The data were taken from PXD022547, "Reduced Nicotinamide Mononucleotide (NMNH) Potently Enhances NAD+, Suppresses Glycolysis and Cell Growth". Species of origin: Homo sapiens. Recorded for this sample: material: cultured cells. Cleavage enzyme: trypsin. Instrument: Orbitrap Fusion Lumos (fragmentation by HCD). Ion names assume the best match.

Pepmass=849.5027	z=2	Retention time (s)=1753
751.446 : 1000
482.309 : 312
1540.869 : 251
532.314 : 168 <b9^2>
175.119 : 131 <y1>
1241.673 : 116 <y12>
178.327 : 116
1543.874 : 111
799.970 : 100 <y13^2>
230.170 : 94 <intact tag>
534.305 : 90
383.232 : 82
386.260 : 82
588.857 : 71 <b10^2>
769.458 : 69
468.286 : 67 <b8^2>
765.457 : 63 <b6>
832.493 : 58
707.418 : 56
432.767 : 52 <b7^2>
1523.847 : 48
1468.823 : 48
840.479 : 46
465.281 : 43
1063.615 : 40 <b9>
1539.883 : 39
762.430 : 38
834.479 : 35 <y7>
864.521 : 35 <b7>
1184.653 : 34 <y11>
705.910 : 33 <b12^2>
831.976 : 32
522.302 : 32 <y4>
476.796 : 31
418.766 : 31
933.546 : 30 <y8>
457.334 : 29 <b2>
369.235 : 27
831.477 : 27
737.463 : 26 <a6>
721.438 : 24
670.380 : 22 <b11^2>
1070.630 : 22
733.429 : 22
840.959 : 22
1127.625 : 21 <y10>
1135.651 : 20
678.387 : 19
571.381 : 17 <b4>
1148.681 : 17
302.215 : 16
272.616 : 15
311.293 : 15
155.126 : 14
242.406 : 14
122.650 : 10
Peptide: VK[TMT6plex]GGGHVAQIYAIR
Probability correct: 0.99
Alternative assignments: n/a
Modifications: a TMT 6/10/11-plex tag on K2
Elemental formula: C74[13C]4H129N22[15N]O19
Theoretical neutral mass: 1696.9940 Da
Bonds covered: 12 of 13
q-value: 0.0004
From protein: Small ribosomal subunit protein uS9 (RPS16, P62249)